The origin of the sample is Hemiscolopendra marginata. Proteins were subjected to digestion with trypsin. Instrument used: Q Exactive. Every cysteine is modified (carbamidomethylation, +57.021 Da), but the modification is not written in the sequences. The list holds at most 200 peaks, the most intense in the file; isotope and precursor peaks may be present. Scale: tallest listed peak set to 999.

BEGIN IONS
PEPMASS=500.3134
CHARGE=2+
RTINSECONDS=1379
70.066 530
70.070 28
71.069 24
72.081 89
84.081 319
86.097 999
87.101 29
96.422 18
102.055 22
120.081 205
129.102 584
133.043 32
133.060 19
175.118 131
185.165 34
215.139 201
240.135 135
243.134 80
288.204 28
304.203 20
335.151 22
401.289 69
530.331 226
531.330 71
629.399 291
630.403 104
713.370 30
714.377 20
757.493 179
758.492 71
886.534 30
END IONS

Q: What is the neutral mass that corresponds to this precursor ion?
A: (m/z − 1.00728) × 2 = 998.612 Da.

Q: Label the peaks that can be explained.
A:
mz,ion
175.118,y_1
288.204,y_2
401.289,y_3
530.331,y_4
629.399,y_5
757.493,y_6
886.534,y_7
243.134,b_2
215.139,a_2
72.081,V immonium
84.081,K-17 immonium
86.097,L/I immonium
102.055,E immonium
87.101,L/I immonium M+1
531.330,y_4 M+1
630.403,y_5 M+1
758.492,y_6 M+1

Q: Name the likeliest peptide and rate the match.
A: IEKVEILR [0.99]